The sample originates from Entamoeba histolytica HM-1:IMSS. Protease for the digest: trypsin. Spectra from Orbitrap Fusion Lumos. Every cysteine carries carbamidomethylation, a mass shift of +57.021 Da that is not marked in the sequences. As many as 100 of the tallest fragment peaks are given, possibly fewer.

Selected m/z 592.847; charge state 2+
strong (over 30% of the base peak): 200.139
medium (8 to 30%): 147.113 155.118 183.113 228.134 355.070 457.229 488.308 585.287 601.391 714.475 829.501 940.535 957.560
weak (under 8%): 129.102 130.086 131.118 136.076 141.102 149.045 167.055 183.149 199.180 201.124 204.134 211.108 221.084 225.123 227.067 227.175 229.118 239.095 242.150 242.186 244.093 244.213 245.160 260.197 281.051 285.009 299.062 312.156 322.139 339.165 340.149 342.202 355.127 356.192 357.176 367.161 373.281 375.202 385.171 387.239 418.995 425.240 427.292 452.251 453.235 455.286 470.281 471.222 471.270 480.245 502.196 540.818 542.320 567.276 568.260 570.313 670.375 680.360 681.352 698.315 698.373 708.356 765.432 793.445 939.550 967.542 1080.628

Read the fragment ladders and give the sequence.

The precursor sits at m/z 592.847 with charge 2+, so the neutral mass is 1183.679 Da.

Take water plus a proton (19.018) as the start and read the y series from the C-terminus:
y1 147.113: +128.095 = K
y2 260.197: +113.084 = L/I
y3 373.281: +113.084 = L/I
y4 488.308: +115.027 = D
y5 601.391: +113.083 = L/I
y6 714.475: +113.084 = L/I
y7 829.501: +115.026 = D
y8 957.560: +128.059 = Q
Remainder from the last y ion to MH+: 227.13 = maybe A + R, or L/I + N, or Q + V; order not shown

b ions read from the N-terminal end; the starting point is a proton (1.007):
b2 228.134: +227.127 = maybe A + R, or L/I + N, or Q + V; order not shown
b3 356.192: +128.058 = Q
b4 471.222: +115.030 = D

These singly charged ions give only part of the sequence: (227.127 Da)QDLLDLLK. Any L could be I.

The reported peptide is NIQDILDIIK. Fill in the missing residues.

The gap of 227.127 is NI, calculated 227.127.
Calculated mass 1183.681 Da; observed 1183.679 Da.

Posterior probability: 99%
Peak labels: 129.102 y1-H2O, 130.086 y1-NH3, 147.113 y1, 199.180 internal-IL-CO, 200.139 a2, 201.124 internal-DI-CO, 211.108 b2-NH3, 227.175 internal-IL, 228.134 b2, 229.118 internal-DI, 242.150 internal-IQ, 242.186 y2-H2O, 244.093 internal-QD, 260.197 y2, 339.165 b3-NH3, 342.202 internal-DIL, 356.192 b3, 357.176 internal-IQD, 373.281 y3, 455.286 internal-ILDI, 457.229 internal-DILD, 470.281 y8-H2O++, 471.222 b4, 488.308 y4, 567.276 b5-NH3, 601.391 y5, 680.360 b6-NH3, 714.475 y6, 829.501 y7, 939.550 y8-H2O, 940.535 y8-NH3, 957.560 y8